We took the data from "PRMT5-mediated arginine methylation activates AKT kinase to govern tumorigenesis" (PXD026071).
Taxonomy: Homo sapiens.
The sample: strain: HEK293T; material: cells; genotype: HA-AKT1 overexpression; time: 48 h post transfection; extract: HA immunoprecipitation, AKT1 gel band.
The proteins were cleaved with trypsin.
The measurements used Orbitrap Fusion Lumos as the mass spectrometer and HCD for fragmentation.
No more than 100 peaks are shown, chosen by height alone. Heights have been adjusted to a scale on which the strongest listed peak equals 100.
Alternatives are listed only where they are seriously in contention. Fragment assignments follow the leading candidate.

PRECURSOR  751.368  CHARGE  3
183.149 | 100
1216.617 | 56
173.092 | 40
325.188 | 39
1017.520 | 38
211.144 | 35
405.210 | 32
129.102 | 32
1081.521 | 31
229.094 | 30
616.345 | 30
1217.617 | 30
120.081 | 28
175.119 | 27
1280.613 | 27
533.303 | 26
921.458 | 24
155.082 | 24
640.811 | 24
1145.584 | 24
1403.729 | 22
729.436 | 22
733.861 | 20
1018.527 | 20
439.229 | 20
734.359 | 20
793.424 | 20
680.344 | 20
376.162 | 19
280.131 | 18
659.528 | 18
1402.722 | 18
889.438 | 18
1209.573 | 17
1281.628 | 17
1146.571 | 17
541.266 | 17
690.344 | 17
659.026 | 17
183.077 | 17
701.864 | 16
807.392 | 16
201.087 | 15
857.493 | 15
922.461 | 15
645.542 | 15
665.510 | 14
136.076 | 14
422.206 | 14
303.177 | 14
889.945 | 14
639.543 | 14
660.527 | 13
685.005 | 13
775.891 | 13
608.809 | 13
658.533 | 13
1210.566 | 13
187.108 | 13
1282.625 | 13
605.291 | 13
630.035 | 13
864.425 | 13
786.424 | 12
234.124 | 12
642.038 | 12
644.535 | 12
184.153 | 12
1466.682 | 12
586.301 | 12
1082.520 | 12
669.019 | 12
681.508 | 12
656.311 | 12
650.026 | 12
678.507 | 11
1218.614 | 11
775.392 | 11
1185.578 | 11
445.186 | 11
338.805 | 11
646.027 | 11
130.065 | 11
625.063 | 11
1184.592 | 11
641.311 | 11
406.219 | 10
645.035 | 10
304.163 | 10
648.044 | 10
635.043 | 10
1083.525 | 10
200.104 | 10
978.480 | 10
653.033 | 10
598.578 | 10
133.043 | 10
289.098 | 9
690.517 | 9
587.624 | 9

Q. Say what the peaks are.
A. y1 175.119; y2 304.163; y3 405.210; y4 533.303; y5 680.344; y6 793.424; y8 1081.521; y8^2+ 541.266; y9 1209.573; y9^2+ 605.291; y10 1280.613; y10^2+ 640.811; y11^2+ 690.344; y12^2+ 733.861; y13^2+ 807.392; y14^2+ 864.425; b2 201.087; y5-CH4SO 616.345; y9-CH4SO 1145.584; y10-CH4SO 1216.617; y10-CH4SO^2+ 608.809; y12-CH4SO 1402.722; y12-CH4SO^2+ 701.864; y13-CH4SO^2+ 775.392; y17-H2O^2+ 1017.520; b2-H2O 183.077; b3-H2O 280.131; a2 173.092; PLN internal 325.188; NNF internal 376.162; PLNN internal 439.229; PLNNF internal 586.301; imm. F 120.081; imm. C(cam) 133.043; y10^2+ 13C 641.311; y12^2+ 13C 734.359; y13-CH4SO^2+ 13C 775.891; y8 13C 1082.520; y8 13C2 1083.525; y9 13C 1210.566; y10-CH4SO 13C 1217.617; y10-CH4SO 13C2 1218.614; y12-CH4SO 13C 1403.729

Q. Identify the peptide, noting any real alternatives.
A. EAPLNNFSVAQC(cam)QLM(ox)KTER
Estimated confidence: near certain, 99%

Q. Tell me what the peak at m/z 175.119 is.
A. At m/z 175.119: y1, corresponding to the last residue (R), charge 1+.

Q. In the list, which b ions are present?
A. b2.

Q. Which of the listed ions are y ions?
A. y1, y2, y3, y4, y5, y6, y8, y9, y10, y11, y12, y13 and y14.